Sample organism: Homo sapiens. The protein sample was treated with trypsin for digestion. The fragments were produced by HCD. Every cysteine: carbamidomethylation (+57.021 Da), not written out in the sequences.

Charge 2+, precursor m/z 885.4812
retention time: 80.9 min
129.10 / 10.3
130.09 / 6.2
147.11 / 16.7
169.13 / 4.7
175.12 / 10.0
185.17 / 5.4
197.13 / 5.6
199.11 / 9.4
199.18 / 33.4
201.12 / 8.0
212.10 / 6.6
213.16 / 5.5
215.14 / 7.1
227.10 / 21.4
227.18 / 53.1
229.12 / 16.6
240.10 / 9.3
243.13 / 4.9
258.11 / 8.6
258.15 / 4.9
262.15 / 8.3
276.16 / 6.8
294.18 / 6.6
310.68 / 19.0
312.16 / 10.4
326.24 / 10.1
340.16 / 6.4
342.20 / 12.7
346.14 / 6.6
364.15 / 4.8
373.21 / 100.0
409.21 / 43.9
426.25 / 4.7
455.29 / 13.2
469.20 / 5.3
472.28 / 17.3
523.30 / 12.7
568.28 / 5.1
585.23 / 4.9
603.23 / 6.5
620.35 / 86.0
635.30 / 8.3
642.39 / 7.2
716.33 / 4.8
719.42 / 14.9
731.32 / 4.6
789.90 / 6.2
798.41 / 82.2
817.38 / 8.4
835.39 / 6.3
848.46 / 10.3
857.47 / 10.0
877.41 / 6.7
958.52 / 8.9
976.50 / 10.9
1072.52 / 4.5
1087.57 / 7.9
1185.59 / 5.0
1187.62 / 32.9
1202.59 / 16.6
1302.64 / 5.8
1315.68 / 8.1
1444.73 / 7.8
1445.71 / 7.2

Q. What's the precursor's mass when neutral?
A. In daltons, 1768.948, from (m/z − 1.00728) × 2.

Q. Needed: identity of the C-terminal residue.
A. That is lysine (K).

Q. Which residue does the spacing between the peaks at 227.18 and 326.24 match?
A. Subtraction gives 99.06, which matches the residue mass of valine (V) (99.07).

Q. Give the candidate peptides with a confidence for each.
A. ILVELDETSQGLVPEK (very high)

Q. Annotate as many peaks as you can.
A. 147.11 -> y1+; 276.16 -> y2+; 373.21 -> y3+; 472.28 -> y4+; 642.39 -> y6+; 857.47 -> y8+; 958.52 -> y9+; 1087.57 -> y10+; 1202.59 -> y11+; 1315.68 -> y12+; 1444.73 -> y13+; 227.18 -> b2+; 326.24 -> b3+; 455.29 -> b4+; 1185.59 -> b11+; 129.10 -> y1-H2O+; 130.09 -> y1-NH3+; 258.15 -> y2-H2O+; 199.18 -> a2+; 342.20 -> int. LVE
Likely also present: EQFDTLTPEPPVDPNQEVPPGPPR (3+), giving 175.12 -> y1+; 258.11 -> b2+; 426.25 -> y4+; 523.30 -> y5+; 620.35 -> y6+; 719.42 -> y7+; 835.39 -> b7+; 848.46 -> y8+; 1187.62 -> y11+; 1302.64 -> y12+